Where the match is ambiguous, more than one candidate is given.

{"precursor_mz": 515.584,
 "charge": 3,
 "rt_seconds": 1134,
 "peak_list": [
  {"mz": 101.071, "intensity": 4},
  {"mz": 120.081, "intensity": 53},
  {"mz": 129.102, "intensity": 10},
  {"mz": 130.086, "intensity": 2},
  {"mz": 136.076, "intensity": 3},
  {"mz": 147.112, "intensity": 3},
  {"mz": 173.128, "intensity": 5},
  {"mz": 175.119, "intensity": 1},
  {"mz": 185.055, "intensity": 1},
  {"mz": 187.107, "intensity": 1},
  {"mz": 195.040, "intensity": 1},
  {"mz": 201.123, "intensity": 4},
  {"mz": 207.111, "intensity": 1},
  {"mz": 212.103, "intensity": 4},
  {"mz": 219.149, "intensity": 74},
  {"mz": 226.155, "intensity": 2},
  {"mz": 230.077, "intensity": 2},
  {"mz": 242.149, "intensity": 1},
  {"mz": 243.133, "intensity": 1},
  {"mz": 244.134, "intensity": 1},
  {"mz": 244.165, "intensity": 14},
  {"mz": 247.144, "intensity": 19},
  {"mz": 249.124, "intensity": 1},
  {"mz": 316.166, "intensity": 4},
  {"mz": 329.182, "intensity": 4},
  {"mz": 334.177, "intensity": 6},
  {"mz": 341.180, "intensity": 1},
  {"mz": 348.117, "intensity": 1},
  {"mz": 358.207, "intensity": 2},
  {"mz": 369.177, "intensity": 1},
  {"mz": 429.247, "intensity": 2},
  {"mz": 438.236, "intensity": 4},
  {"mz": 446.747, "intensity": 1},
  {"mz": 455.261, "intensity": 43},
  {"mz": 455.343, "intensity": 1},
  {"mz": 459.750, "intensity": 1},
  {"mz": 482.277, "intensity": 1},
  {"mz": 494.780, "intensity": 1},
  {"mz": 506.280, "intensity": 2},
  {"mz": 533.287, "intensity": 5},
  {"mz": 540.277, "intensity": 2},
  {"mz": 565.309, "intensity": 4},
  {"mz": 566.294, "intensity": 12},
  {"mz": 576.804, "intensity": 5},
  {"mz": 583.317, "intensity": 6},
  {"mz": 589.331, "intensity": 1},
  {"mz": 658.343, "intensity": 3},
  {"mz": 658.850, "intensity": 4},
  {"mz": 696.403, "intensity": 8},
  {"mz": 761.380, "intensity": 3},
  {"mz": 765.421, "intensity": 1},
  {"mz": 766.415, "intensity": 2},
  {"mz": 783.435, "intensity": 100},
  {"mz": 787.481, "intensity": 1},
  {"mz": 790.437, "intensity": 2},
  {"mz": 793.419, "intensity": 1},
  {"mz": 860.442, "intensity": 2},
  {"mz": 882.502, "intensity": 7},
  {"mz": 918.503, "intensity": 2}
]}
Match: DNYSFQTDRGTLK (prob. 99%)
Formula: C66H101N19O24; Matched intensity: 22%; Backbone bonds with an ion: 6 of 12; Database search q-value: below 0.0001; Taxon: Akkermansia muciniphila; Precursor neutral mass: 1543.730 Da; Order not fixed by the main ion series: D1-N2, T7-L12
Fragment matches:
mz,ion
147.112,y1
790.437,y7
918.503,y8
459.750,y8^2+
533.287,y9^2+
576.804,y10^2+
658.343,y11^2+
230.077,b2
129.102,y1-H2O
130.086,y1-NH3
201.123,y4-NH3^2+
101.071,Q immonium
120.081,F immonium
136.076,Y immonium
658.850,y11^2+ iso1
Further peaks fit a co-eluting peptide: FVSLQPNPK, charge 2, m/z 515.29; its peaks: y2 244.165, b2 247.144, b3 334.177, y3 358.207, y4 455.261, y5 583.317, y6 696.403, y7 783.435, y8 882.502

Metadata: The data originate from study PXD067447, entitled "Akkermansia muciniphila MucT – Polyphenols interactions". The sample was prepared from Akkermansia muciniphila ATCC BAA-835. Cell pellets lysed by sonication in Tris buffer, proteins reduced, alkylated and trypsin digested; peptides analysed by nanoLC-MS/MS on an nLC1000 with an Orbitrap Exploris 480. Recorded for this sample: strain: MucT (ATCC BAA-835); material: cells; medium: basal medium; treatment: vehicle control; time: 21 h. Peptides were generated by digestion with trypsin. These are HCD spectra acquired on Orbitrap Exploris 480.